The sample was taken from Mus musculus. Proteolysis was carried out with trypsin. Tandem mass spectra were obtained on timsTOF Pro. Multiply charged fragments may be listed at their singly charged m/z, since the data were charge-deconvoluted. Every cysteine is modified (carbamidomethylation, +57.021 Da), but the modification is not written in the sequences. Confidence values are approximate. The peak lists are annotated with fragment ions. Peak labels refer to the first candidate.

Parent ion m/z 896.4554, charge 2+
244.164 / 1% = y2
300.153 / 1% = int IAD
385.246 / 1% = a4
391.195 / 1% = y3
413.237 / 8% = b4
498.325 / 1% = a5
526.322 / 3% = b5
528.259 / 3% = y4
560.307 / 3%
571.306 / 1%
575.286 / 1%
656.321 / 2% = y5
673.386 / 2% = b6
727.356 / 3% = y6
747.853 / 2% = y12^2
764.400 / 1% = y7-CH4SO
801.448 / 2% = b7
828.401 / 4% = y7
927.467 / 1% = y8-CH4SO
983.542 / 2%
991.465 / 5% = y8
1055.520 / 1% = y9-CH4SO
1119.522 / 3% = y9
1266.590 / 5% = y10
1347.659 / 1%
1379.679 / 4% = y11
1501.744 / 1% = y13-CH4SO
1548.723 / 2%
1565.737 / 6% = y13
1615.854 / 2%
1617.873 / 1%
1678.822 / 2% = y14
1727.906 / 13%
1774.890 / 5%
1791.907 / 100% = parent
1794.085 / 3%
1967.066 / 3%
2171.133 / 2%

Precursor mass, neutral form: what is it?
That works out to 1790.896 Da: (m/z − 1.00728) × 2.

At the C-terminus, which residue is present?
That is lysine (K).

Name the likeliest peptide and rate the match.
IIADIFQYTAQHM(ox)PK (firm)

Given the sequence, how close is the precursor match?
Theoretical m/z = 896.4585, thus error = -3.5 ppm.